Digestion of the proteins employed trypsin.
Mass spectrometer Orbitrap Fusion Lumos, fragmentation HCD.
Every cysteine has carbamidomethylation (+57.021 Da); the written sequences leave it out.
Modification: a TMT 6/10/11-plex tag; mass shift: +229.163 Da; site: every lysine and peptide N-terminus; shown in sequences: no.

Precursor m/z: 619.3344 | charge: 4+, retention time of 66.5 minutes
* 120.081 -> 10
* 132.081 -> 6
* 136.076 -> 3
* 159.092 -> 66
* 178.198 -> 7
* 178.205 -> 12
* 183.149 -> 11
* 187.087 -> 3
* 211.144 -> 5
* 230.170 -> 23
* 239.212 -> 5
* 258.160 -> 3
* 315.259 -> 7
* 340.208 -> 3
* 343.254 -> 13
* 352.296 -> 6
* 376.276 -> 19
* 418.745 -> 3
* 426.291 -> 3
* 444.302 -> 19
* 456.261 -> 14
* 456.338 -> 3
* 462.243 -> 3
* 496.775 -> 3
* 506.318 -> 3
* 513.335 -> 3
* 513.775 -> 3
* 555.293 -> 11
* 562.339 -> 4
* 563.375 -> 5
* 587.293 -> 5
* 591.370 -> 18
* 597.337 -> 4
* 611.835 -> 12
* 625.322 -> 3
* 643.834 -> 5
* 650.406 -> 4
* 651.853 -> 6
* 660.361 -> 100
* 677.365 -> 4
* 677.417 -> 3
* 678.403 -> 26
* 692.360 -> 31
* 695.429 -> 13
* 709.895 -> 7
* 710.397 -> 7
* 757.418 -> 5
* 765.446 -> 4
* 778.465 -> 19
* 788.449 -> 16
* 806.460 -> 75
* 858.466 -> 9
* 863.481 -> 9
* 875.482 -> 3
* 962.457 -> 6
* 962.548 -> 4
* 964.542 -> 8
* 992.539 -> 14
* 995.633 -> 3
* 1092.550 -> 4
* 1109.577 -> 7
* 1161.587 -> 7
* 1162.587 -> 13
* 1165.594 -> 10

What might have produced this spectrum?
* ITFSQWVPLM[Oxidation]DESYRK, probability 0.99

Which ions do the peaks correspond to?
- 376.276: y1
- 456.261: y5^2
- 513.775: y6^2
- 587.293: y7^2
- 643.834: y8^2
- 692.360: y9^2
- 343.254: b1
- 444.302: b2
- 591.370: b3
- 678.403: b4
- 806.460: b5
- 992.539: b6
- 765.446: y4-NH3
- 1109.577: y7-CH4SO
- 555.293: y7-CH4SO^2
- 611.835: y8-CH4SO^2
- 660.361: y9-CH4SO^2
- 426.291: b2-H2O
- 788.449: b5-H2O
- 315.259: a1
- 563.375: a3
- 650.406: a4
- 778.465: a5
- 964.542: a6
- 183.149: internal PL-CO
- 211.144: internal PL
- 120.081: F immonium
- 136.076: Y immonium
- 159.092: W immonium
- 230.170: intact tag